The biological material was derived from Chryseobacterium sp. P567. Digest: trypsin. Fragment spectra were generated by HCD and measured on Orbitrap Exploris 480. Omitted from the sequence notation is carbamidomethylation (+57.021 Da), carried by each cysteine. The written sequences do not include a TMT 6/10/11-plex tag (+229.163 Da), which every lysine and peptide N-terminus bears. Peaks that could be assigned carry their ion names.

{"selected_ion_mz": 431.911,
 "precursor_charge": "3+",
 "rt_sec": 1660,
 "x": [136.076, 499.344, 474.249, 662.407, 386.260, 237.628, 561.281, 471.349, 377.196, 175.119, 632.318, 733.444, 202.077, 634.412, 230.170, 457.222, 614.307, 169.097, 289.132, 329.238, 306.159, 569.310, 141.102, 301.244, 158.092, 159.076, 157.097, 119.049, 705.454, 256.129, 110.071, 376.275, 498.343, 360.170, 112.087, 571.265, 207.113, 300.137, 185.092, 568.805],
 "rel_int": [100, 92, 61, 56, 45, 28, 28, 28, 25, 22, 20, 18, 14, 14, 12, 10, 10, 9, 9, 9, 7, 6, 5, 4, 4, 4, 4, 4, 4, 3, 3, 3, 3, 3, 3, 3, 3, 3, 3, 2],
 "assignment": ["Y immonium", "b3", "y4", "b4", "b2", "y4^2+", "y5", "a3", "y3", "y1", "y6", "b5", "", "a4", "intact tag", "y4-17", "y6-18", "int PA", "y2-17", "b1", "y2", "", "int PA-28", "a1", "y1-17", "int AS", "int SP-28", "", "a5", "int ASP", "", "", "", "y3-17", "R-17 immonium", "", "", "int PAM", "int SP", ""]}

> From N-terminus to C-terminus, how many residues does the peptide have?
Peptide length = 10 residues.

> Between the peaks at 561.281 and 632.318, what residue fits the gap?
With a residue mass of 71.037, alanine (A) matches the gap of 71.037.

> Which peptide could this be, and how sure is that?
VGLYASPAMR
Probability correct: 99%

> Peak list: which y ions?
y1, y2, y3, y4, y5 and y6.